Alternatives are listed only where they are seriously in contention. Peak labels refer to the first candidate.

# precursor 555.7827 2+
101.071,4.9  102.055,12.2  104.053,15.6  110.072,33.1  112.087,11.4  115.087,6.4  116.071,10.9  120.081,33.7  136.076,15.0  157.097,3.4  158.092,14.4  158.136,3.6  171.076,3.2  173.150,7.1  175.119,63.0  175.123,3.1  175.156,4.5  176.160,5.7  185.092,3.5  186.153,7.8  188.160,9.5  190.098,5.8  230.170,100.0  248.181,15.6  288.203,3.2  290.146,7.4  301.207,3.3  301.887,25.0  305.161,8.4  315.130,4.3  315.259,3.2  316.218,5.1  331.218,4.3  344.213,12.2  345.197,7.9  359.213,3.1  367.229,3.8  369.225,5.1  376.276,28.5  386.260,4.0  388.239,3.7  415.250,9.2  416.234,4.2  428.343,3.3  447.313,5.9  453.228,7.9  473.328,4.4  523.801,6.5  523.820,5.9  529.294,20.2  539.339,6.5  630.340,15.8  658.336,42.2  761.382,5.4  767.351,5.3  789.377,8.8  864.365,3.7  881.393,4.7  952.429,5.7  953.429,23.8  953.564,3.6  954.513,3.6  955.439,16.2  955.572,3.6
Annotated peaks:
175.119: y1+
453.228: y3+
767.351: y6+
344.213: b1+
415.250: b2+
529.294: b3+
658.336: b4+
789.377: b5+
158.092: y1-NH3+
305.161: y2-NH3+
316.218: a1+
630.340: a4+
761.382: a5+
315.130: ANE internal
102.055: Imm-E
104.053: Imm-M
112.087: Imm-R-NH3
120.081: Imm-F
230.170: cleaved tag
Sequence: [TMT6plex]-NANEMFR (99%)
Monoisotopic mass: 1109.5491 Da
Precursor error: +1.6 ppm
Matched intensity: 53%
Order not fixed by the main ion series: none

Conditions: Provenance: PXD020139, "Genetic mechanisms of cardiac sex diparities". organism=Mus musculus. The study examines sex differences in mouse heart proteomes across the genetically diverse Collaborative Cross founder strains, in four core genotypes mice separating hormonal from chromosomal effects, and in embryonic day 9.5 hearts. Adult hearts were quantified with TMT 10-plex sets mixing sexes and strains or genotypes; embryonic hearts were analysed label-free. Recorded for this sample: material: heart; mixed conditions: sexes and strains or genotypes in one TMT set; fraction: 3. Enzymatic digestion was performed using trypsin. Acquisition: HCD on Q Exactive HF.